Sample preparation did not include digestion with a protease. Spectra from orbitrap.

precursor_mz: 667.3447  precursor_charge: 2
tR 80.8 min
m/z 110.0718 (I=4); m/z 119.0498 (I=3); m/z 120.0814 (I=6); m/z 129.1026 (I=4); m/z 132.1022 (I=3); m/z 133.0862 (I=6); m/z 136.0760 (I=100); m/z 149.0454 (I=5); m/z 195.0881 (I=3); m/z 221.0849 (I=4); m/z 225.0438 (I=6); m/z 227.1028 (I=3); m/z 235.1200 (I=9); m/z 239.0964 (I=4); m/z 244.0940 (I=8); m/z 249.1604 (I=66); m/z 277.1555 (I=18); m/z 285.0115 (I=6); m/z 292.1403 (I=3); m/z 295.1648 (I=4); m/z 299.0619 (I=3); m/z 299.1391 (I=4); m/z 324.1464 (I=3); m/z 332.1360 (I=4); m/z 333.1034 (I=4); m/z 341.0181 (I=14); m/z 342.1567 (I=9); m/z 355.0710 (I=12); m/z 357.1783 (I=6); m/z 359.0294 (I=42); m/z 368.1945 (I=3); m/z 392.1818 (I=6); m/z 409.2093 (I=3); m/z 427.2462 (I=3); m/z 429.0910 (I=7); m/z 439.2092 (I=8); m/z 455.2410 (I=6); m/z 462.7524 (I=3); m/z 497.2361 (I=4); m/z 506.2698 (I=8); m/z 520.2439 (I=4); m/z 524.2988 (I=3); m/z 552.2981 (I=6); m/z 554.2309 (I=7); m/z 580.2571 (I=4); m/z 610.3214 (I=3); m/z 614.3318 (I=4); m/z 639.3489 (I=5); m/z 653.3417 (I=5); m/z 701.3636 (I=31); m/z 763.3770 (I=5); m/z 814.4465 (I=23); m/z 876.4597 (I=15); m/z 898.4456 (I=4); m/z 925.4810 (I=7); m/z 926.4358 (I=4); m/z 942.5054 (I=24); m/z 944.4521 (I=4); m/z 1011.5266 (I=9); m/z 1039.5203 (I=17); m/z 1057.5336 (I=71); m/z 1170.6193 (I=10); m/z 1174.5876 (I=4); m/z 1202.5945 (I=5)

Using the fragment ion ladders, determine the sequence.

In neutral form, the 2+ precursor at m/z 667.3447 has a mass of 1332.675 Da.

From the C-terminus, the y series, with water plus one proton (19.018) as its origin:
y1 132.1022: +113.0844 = L/I
y2 295.1648: +163.0626 = Y
y4 614.3318: +319.1670 = possibly R + Y (order not shown)
y5 701.3636: +87.0318 = S
y6 814.4465: +113.0829 = L/I
y7 942.5054: +128.0589 = Q
y8 1057.5336: +115.0282 = D
y9 1170.6193: +113.0857 = L/I
The whole peptide (MH+) lies 163.06 above the last y ion, matching Y

Series: b; read from: N-terminus; start: a proton (1.007):
b2 277.1555: +276.1482 = possibly L/I + Y (order not shown)
b3 392.1818: +115.0263 = D
b4 520.2439: +128.0621 = Q
b ion 876.4597: +356.2158 = a gap of unknown composition
b ion 1039.5203: +163.0606 = Y
b ion 1202.5945: +163.0742 = Y
Delta (MH+ - H2O - last b): 113.08 = L/I

Joining the ladders at b 876.4597 and y 614.3318: 156.10 = R

matched_peptide = YLDQISRYYI; calculated_mass = 1332.671 Da. The steps do not tell L from I, so the letters chosen there are not shown by the ladders.

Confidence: very high, 99%
Peak labels: 132.1022 y1; 136.0760 immonium Y; 244.0940 DQ internal; 249.1604 a2; 277.1555 b2; 295.1648 y2; 357.1783 LDQ internal; 392.1818 b3; 462.7524 y7-H2O++; 520.2439 b4; 614.3318 y4; 701.3636 y5; 814.4465 y6; 876.4597 b7; 925.4810 y7-NH3; 942.5054 y7; 1011.5266 a8; 1039.5203 b8; 1057.5336 y8; 1170.6193 y9; 1174.5876 a9; 1202.5945 b9